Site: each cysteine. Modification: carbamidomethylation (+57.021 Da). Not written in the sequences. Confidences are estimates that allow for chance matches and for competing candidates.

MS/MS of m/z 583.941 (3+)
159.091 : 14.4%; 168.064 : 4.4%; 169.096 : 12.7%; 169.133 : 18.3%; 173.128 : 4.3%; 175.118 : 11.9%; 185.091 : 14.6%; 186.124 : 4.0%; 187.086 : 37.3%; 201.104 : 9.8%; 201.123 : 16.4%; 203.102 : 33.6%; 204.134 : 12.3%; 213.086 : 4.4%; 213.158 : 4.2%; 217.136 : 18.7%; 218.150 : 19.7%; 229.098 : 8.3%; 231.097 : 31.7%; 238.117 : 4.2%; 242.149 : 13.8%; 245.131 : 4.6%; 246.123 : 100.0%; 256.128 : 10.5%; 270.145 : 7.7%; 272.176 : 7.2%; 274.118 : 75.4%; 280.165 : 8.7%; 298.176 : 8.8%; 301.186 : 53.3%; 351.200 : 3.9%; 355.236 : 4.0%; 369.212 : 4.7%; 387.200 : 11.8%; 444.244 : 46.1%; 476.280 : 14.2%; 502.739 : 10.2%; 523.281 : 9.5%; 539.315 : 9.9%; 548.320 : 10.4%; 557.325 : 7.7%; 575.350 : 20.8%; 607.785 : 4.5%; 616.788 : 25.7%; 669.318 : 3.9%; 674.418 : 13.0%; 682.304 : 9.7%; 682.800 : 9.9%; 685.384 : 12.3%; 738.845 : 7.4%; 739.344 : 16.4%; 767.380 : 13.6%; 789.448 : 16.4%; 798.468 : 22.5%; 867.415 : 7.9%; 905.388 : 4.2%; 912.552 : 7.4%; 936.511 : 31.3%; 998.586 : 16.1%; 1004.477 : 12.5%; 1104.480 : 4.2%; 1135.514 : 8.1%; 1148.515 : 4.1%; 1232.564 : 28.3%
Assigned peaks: {"y2": 204.134, "y3": 301.186, "y8": 867.415, "y9": 1004.477, "y9++": 502.739, "y10": 1135.514, "y11": 1232.564, "y11++": 616.788, "y12++": 682.304, "y13++": 738.845, "b2": 274.118, "b3": 387.200, "y2-H2O": 186.124, "y5-H2O++": 242.149, "y11-H2O++": 607.785, "a2": 246.123, "int. SLP-H2O": 280.165, "int. SLP": 298.176, "imm W": 159.091, "y12++ isotope": 682.800}
Candidate: SWLMPMHQTDSLPGK, carrying a sodium ion in place of a proton (+21.982 Da) at an undetermined site
Confidence in the match: 90%
Neutral mass: 1748.801 Da

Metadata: The sample was prepared from Nitrospira marina Nb-295. The protein sample was treated with trypsin for digestion. The mass spectrometer used for acquisition was Q Exactive.